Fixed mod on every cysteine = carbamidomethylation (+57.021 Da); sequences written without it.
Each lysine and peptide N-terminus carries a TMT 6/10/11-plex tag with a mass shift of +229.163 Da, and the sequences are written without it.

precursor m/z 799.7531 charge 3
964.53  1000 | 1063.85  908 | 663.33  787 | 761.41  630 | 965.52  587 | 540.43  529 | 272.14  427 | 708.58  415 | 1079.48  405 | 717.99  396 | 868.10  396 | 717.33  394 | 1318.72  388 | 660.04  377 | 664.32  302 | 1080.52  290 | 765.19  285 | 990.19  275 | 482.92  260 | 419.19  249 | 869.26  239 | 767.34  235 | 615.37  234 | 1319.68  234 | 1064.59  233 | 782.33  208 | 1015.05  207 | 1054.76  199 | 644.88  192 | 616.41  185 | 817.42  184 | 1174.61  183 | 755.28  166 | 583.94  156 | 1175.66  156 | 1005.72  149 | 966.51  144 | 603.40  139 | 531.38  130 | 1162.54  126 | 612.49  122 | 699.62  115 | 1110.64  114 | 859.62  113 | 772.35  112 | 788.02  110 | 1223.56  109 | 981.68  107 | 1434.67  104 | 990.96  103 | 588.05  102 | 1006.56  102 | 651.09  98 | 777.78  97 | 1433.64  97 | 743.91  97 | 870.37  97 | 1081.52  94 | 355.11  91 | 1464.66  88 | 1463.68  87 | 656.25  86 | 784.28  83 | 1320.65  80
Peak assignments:
mz,ion
272.14,y_2 +PR
419.19,y_3 +F
615.37,y_5 +PV
782.33,y_6 +S(ph)
1079.48,y_9 +PLS
540.43,y_9++
583.94,y_10++ +S
1223.56,y_11 +G
612.49,y_11++
1433.64,y_13 +PL
717.33,y_13++
868.10,y_16++ +PGF
663.33,b_5
817.42,b_7 +PG
964.53,b_8 +F
1174.61,b_10 +PL
588.05,b_10++
1318.72,b_12 +GS
660.04,b_12++
708.58,b_13++ +P
990.19,b_18++
1063.85,b_19++ +F
603.40,y_11-H2O++
767.34,precursor-H3PO4+++
664.32,b_5 M+1
965.52,b_8 M+1
1080.52,y_9 M+1
1175.66,b_10 M+1
1319.68,b_12 M+1
1434.67,y_13 M+1
First choice: TFGGAPGFPLGSPLSS(ph)PVFPR (0.95)
Modified residues: phosphorylation on S16 | Theoretical neutral mass: 2396.2133 Da | Matched intensity: 65% | Bonds covered: 11 of 20 | Source protein: Desmin (DES, P17661) | Residues: 17-37

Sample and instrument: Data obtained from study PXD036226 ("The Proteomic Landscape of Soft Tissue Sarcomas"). Source species: Homo sapiens. Proteomic profiling of formalin-fixed paraffin-embedded tumour specimens from 321 soft tissue sarcoma patients across 11 histological subtypes, to find molecular subgroups and prognostic signatures. Samples were multiplexed with TMT 11-plex alongside a pooled reference channel and fractionated, so each run holds a mix of patients. Experimental condition: material: formalin-fixed paraffin-embedded tumour tissue; clinical group: soft tissue sarcoma; mixed: 10 sarcoma patient samples plus pooled reference; fraction: high-pH fraction 05. The peptides come from proteins digested with trypsin. Tandem mass spectra were obtained on Orbitrap Fusion Lumos by means of CID fragmentation. Fragment tolerance: 0.5 m/z.